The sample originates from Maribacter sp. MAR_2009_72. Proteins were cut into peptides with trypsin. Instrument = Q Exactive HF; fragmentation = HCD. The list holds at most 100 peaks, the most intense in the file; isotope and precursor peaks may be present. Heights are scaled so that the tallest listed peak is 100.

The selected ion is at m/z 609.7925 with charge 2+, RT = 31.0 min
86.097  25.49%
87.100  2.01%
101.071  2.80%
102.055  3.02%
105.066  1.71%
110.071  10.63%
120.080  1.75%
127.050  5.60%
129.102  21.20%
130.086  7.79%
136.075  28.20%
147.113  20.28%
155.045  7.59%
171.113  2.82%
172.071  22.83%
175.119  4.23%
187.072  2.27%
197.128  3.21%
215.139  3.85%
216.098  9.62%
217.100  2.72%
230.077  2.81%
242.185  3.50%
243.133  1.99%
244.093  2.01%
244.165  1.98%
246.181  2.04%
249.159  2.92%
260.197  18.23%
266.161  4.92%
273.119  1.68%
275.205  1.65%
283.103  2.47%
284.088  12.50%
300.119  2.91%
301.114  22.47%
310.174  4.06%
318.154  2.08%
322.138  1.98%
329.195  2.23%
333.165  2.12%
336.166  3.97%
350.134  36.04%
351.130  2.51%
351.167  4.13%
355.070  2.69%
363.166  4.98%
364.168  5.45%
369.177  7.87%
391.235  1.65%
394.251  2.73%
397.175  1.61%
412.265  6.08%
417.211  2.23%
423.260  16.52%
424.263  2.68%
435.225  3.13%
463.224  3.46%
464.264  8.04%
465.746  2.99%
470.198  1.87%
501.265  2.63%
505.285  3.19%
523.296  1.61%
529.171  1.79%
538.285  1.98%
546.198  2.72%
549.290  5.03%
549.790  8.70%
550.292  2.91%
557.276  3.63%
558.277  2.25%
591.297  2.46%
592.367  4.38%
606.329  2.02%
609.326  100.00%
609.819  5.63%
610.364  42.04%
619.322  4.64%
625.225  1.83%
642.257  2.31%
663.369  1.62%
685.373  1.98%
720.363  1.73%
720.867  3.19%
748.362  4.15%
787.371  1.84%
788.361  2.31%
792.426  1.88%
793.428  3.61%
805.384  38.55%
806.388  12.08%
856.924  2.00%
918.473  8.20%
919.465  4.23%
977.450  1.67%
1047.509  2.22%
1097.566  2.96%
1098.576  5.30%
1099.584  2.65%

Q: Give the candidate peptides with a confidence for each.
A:
1. GNEIGENNMIK (confident, 99%)

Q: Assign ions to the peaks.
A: immonium L/I 86.10, immonium L/I 13C 87.10, immonium E 102.06, y1-H2O+ 129.10, y1-NH3+ 130.09, y1+ 147.11, b2-NH3+ 155.05, b2+ 172.07, y2-H2O+ 242.19, y2+ 260.20, a3+ 273.12, b3-H2O+ 283.10, b3-NH3+ 284.09, b3+ 301.11, y3+ 391.24, b4-NH3+ 397.18, y4+ 505.29, y5+ 619.32, y6+ 748.36, y7-H2O+ 787.37, y7-NH3+ 788.36, y7+ 805.38, y7+ 13C 806.39, y8+ 918.47, y9+ 1047.51
Likely interfering peptide: LGSQDNLPSDIKNNPGR, 3+, precursor 608.98. Ions: b2+ 171.11, y1+ 175.12, y3+ 329.20, y5+ 557.28, y6+ 685.37, y10+ 1097.57